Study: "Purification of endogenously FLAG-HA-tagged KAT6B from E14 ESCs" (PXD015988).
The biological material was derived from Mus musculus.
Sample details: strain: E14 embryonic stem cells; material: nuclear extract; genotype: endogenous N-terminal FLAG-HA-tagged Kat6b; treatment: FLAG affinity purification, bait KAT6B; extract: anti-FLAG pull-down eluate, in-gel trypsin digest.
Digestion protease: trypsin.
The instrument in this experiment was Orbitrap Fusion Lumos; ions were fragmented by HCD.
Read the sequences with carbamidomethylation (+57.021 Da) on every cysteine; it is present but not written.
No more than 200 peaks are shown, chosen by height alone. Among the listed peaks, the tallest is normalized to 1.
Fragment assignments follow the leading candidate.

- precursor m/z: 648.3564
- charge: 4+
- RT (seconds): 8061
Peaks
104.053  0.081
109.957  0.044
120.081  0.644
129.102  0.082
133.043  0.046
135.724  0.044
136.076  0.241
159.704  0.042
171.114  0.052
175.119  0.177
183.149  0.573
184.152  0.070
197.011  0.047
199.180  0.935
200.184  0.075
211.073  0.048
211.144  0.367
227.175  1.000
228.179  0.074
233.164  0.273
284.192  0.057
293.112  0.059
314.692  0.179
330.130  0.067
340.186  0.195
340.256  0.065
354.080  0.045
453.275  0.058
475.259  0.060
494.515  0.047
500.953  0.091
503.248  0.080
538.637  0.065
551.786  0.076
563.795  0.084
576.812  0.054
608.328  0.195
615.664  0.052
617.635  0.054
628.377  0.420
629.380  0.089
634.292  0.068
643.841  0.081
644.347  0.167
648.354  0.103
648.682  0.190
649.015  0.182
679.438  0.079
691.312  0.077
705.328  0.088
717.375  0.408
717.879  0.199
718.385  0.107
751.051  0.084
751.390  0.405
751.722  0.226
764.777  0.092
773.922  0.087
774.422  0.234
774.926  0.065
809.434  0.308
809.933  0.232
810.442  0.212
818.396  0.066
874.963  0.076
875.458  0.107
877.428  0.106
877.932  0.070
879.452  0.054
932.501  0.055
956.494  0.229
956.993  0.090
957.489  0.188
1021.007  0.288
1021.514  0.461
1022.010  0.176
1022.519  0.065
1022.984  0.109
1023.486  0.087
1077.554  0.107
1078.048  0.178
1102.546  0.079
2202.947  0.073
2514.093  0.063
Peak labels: y(1) +R at 175.119; y(5) at 628.377; y(5)^2+ at 314.692; y(9)^2+ at 551.786; y(10)^2+ +L at 608.328; y(11)^2+ +A at 643.841; y(12)^2+ +F at 717.375; y(13)^2+ +I at 773.922; y(14)^2+ +A at 809.434; y(15)^2+ +M at 874.963; y(16)^2+ +Y at 956.494; y(17)^2+ +E at 1021.007; y(18)^2+ +L at 1077.554; y(19)^3+ +P at 751.051; b(2) +LL at 227.175; b(3) +L at 340.256; b(6) +PLE at 679.438; a(2) at 199.180; p^4+ at 648.354; internal LP-CO at 183.149; internal LP at 211.144; internal EY at 293.112; internal PLE at 340.186; internal PLEY at 503.248; internal PLEYM at 634.292; internal PLEYMA at 705.328; imm M at 104.053; imm F at 120.081; imm C(cam) at 133.043; imm Y at 136.076; internal LP-CO 13C at 184.152; a(2) 13C at 200.184; b(2) 13C at 228.179; y(5) 13C at 629.380; y(12)^2+ 13C at 717.879; y(12)^2+ 13C2 at 718.385; y(14)^2+ 13C at 809.933; y(14)^2+ 13C2 at 810.442; y(15)^2+ 13C at 875.458; y(16)^2+ 13C at 956.993; y(16)^2+ 13C2 at 957.489; y(17)^2+ 13C at 1021.514; y(17)^2+ 13C2 at 1022.010; y(17)^2+ 13C3 at 1022.519; y(18)^2+ 13C at 1078.048
Call: LLLPLEYMAIFALCAKDPVKER
Confidence: 99%
Competing matches: none
Formula: C120H196N28O31S2; Monoisotopic mass: 2589.4063 Da; Mass error: -3.8 ppm; Backbone bonds with an ion: 14 of 21; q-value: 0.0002; Protein match: Sister chromatid cohesion protein PDS5 homolog A (Pds5a, Q6A026); Protein positions: 942-963; Neutral mass: 2589.396 Da; Order not shown by the fragments: C14-D17, P18-E21